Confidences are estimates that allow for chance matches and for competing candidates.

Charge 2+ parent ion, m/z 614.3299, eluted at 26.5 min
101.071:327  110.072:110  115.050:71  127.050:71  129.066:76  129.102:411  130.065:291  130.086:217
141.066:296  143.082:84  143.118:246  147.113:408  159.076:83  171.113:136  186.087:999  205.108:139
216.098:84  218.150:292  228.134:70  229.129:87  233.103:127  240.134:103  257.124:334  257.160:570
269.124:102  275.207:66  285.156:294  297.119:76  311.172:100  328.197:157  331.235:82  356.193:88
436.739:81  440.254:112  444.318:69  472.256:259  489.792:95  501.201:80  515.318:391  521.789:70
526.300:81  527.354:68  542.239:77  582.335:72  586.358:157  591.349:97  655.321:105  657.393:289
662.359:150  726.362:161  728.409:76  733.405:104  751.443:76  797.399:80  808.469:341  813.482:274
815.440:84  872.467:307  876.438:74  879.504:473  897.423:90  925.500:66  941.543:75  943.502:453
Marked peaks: [(147.113, "y(1)"), (218.150, "y(2)"), (331.235, "y(3)"), (444.318, "y(4)"), (591.349, "y(5)"), (728.409, "y(6)"), (815.440, "y(7)"), (872.467, "y(8)"), (436.739, "y(8) 2+"), (943.502, "y(9)"), (472.256, "y(9) 2+"), (521.789, "y(10) 2+"), (115.050, "b(2)"), (186.087, "b(3)"), (285.156, "b(4)"), (356.193, "b(5)"), (897.423, "b(10)"), (129.102, "y(1)-H2O"), (130.086, "y(1)-NH3"), (527.354, "y(5)-CH4SO"), (751.443, "y(7)-CH4SO"), (808.469, "y(8)-CH4SO"), (879.504, "y(9)-CH4SO"), (925.500, "y(9)-H2O"), (440.254, "y(9)-CH4SO 2+"), (489.792, "y(10)-CH4SO 2+"), (257.160, "a(4)"), (328.197, "a(5)"), (216.098, "internal AGS"), (228.134, "internal GAV"), (110.072, "Imm-H")]
Ranked matches:
1. GGAVAGSHM(+15.99)LLAK (0.99)
Formula: C52H90N16O16S
Precursor error: +0.9 ppm
Share of listed intensity explained: 58%
Measured neutral mass: 1226.645 Da
Residues whose order the peaks leave open: none

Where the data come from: Taxonomy: Drosophila melanogaster. Proteolysis was carried out with trypsin. Mass spectrometer: Q Exactive. Fragmentation method: HCD.